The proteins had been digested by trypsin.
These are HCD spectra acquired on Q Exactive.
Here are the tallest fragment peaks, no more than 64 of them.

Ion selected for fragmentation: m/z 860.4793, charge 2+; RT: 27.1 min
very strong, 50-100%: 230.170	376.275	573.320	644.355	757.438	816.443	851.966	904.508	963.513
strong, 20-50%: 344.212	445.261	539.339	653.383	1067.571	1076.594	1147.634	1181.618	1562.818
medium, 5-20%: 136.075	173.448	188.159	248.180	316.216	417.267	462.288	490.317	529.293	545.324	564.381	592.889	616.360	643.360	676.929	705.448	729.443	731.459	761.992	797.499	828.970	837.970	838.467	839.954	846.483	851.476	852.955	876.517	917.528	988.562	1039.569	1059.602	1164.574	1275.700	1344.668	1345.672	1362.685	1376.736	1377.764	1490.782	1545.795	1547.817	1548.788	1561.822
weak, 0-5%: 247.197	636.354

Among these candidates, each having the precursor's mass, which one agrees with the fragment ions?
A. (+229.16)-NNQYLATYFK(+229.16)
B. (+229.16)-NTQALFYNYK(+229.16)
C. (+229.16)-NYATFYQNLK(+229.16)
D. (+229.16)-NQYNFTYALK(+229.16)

Option B: (+229.16)-NTQALFYNYK(+229.16).

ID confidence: 99%
Assigned peaks:
| m/z | ion |
|---|---|
| 136.075 | immonium Y |
| 230.170 | intact tag |
| 316.216 | a1 |
| 344.212 | b1 |
| 376.275 | y1 |
| 417.267 | a2 |
| 445.261 | b2 |
| 539.339 | y2 |
| 545.324 | a3 |
| 573.320 | b3 |
| 616.360 | a4 |
| 636.354 | y3-NH3 |
| 644.355 | b4 |
| 653.383 | y3 |
| 729.443 | a5 |
| 757.438 | b5 |
| 816.443 | y4 |
| 851.476 | p-H2O++ |
| 851.966 | p-NH3++ |
| 876.517 | a6 |
| 904.508 | b6 |
| 963.513 | y5 |
| 1067.571 | b7 |
| 1076.594 | y6 |
| 1147.634 | y7 |
| 1181.618 | b8 |
| 1275.700 | y8 |
| 1344.668 | b9 |
| 1345.672 | b9 13C |
| 1376.736 | y9 |